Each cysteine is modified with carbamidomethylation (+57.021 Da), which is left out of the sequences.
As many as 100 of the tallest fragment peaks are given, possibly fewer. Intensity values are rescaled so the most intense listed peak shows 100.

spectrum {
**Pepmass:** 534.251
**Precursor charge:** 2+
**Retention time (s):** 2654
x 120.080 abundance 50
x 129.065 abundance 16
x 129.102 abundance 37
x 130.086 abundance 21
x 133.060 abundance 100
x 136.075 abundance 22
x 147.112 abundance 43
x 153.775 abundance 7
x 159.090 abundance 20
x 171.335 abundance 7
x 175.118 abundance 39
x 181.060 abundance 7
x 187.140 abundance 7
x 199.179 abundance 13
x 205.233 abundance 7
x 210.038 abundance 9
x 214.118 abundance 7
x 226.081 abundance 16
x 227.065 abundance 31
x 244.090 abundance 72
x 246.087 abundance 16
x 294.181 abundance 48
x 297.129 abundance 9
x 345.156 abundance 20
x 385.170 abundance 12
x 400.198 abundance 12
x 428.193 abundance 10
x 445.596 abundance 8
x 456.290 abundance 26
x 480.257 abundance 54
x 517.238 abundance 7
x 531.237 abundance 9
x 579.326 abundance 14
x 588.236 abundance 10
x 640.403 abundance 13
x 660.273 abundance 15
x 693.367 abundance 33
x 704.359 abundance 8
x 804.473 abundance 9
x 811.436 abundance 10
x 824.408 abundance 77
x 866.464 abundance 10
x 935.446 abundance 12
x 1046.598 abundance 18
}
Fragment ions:
ion	m/z
immonium F	120.080
y1-H2O	129.102
y1-NH3	130.086
y1	147.112
immonium W	159.090
int NV	214.118
b2-H2O	226.081
b2-NH3	227.065
b2	244.090
int MN	246.087
y2	294.181
int MNV	345.156
int NVW	400.198
y3	480.257
int MNVW	531.237
y4	579.326
b5	588.236
y5	693.367
y6	824.408
y7-NH3	935.446
Sequence: DQMNVWFK
Confidence: almost certain
Modified residues: none
Elemental formula: C49H70N12O13S
Theoretical neutral mass: 1066.4906 Da
Explained intensity: 61%
From protein: GYF domain-containing protein gyf-1 (gyf-1, Q09237)
Protein's organism: Caenorhabditis elegans
Measured neutral mass: 1066.487 Da
Order not shown by the fragments: D1-Q2

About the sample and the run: Source species: Caenorhabditis elegans. Sample conditions: material: embryos; treatment: heat stress (26 °C); extract: GFP-Trap immunoprecipitation. Proteins were proteolysed with trypsin. The fragmentation method was HCD, and the measurements were made on Orbitrap Exploris 480.